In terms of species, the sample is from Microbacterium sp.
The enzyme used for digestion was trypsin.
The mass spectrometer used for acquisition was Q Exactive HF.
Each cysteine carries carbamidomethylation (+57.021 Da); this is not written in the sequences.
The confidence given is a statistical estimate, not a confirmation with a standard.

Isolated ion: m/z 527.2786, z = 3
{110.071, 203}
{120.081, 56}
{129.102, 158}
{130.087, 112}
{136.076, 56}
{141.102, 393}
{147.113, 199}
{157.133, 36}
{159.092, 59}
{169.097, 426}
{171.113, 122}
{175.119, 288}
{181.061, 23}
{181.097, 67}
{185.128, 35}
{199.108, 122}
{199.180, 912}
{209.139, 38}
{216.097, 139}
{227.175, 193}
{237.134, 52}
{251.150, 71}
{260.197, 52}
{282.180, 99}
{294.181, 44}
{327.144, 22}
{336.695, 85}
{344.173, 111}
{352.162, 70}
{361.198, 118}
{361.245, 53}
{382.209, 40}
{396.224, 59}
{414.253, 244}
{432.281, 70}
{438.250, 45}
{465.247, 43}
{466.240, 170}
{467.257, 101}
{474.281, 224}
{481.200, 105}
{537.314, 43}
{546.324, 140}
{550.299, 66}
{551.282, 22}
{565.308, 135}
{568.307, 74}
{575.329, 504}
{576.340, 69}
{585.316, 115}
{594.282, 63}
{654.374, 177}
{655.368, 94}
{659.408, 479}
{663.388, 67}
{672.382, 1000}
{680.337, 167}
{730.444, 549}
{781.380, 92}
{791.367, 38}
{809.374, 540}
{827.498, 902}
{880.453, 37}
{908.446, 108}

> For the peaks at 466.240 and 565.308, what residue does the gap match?
The distance between the peaks is 99.068, which fits the residue mass of valine (V), 99.068.

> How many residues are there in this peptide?
Peptide length = 13 residues.

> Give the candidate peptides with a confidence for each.
1. SQIHVDEVPTIWR (99%)

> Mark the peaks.
imm(H) = 110.071; imm(W) = 159.092; y1 = 175.119; b2 = 216.097; y5++ = 336.695; y2-NH3 = 344.173; int. HVD = 352.162; y2 = 361.198; int. IHVD = 465.247; b4 = 466.240; y3 = 474.281; int. HVDE = 481.200; a5 = 537.314; b5 = 565.308; y4 = 575.329; y5-H2O = 654.374; y5 = 672.382; b6 = 680.337; a7 = 781.380; b7-H2O = 791.367; b7 = 809.374; a8 = 880.453; b8 = 908.446

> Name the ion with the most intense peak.
Ion y5 is the peak at m/z 672.382: the last 5 residues (PTIWR), charge 1+.

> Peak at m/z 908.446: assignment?
mz=908.446; ion=b8; description=the first 8 residues (SQIHVDEV), charge 1+